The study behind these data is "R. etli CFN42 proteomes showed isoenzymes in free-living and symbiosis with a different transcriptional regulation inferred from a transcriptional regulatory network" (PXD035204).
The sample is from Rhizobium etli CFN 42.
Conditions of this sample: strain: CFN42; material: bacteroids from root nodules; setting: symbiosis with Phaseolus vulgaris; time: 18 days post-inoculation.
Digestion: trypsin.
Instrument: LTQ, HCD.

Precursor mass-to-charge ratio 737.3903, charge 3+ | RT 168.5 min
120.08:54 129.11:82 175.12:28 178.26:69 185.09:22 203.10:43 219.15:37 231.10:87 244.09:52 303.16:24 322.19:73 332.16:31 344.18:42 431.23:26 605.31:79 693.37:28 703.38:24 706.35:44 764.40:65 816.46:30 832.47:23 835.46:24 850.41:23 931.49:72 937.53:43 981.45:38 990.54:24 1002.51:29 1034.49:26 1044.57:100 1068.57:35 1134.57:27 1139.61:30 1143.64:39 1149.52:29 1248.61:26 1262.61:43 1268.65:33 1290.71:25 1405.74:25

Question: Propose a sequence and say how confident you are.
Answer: TELVAALHILDGGDVTPADFR
Probability: 0.99

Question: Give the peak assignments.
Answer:
ion	m/z
b2	231.10
y5	605.31
y2	322.19
imm(F)	120.08
y6	706.35
y12	1262.61
a2	203.10
b3	344.18
y11	1149.52
y1	175.12
y10	1034.49
b14	1405.74
b13	1290.71
b14++	703.38
y19++	990.54
y5++	303.16